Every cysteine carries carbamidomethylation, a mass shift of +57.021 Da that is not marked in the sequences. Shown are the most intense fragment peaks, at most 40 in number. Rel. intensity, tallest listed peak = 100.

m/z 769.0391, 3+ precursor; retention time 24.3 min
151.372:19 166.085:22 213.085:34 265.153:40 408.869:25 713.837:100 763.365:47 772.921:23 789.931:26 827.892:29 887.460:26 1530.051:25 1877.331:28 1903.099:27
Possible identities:
#1 HQQHPQVIDVDEVEETGVVF (confidence 90%)
PTMs: none
Molecular formula: C101H153N27O35
Error: -2.9 ppm
Matched intensity: 51%
Bond coverage: 5 of 19
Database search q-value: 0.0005
Stretches of unproven order: H1-E12, E15-V18
Marked peaks: 166.09 = y1, 265.15 = y2, 713.84 = b12++, 763.37 = b13++, 827.89 = b14++

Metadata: The protease used was chymotrypsin. The measurements used Q Exactive as the mass spectrometer and HCD for fragmentation.